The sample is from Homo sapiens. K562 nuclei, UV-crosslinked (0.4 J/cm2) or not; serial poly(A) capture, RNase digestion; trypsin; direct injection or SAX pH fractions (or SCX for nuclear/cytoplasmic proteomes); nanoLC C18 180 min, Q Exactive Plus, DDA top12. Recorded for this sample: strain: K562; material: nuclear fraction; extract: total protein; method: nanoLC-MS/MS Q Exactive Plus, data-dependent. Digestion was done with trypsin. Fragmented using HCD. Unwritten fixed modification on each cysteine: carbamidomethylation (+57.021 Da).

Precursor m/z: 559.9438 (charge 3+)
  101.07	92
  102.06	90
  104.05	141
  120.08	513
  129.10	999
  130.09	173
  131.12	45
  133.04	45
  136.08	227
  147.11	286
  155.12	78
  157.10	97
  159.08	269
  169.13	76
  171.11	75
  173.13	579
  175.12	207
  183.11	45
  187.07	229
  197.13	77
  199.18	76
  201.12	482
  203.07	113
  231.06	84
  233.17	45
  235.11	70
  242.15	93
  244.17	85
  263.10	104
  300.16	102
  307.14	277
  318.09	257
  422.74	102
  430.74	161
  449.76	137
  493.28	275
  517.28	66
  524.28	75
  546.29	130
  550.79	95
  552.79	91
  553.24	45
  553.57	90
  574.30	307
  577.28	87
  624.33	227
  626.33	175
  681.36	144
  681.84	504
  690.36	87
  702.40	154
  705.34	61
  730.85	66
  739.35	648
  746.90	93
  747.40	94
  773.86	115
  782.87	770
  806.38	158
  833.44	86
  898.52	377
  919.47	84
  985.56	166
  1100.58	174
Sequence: LSDDFDSPVKGPLCK [secure]
Elemental formula: C73H116N18O25S
Calculated mass: 1676.8080 Da
Share of listed intensity explained: 68%
Organism: Homo sapiens
Observed mass: 1676.810 Da
Peaks accounted for:
  101.07	92 ?
  102.06	90 ?
  104.05	141 ?
  120.08	513 imm. F
  129.10	999 y1-H2O
  130.09	173 y1-NH3
  131.12	45 ?
  133.04	45 imm. C(cam)
  136.08	227 ?
  147.11	286 y1
  155.12	78 ?
  157.10	97 ?
  159.08	269 ?
  169.13	76 int(PV-CO)
  171.11	75 ?
  173.13	579 a2
  175.12	207 ?
  183.11	45 b2-H2O
  187.07	229 ?
  197.13	77 int(PV)
  199.18	76 ?
  201.12	482 b2
  203.07	113 int(SD)
  231.06	84 int(DD)
  233.17	45 ?
  235.11	70 int(DF-CO)
  242.15	93 ?
  244.17	85 ?
  263.10	104 int(DF)
  300.16	102 ?
  307.14	277 y2
  318.09	257 int(SDD)
  422.74	102 ?
  430.74	161 ?
  449.76	137 y8++
  493.28	275 y9++
  517.28	66 y4
  524.28	75 ?
  546.29	130 ?
  550.79	95 y10++
  552.79	91 ?
  553.24	45 ?
  553.57	90 ?
  574.30	307 y5
  577.28	87 ?
  624.33	227 y11++
  626.33	175 ?
  681.36	144 ?
  681.84	504 y12++
  690.36	87 ?
  702.40	154 y6
  705.34	61 ?
  730.85	66 ?
  739.35	648 y13++
  746.90	93 ?
  747.40	94 ?
  773.86	115 y14-H2O++
  782.87	770 y14++
  806.38	158 ?
  833.44	86 ?
  898.52	377 y8
  919.47	84 ?
  985.56	166 y9
  1100.58	174 y10
Another precursor seems to contribute: DALQGFKITQNNAMK (3+, m/z 560.29): 187.07 [b2] | 300.16 [b3] | 577.28 [y5] | 806.38 [y7] | 919.47 [y8]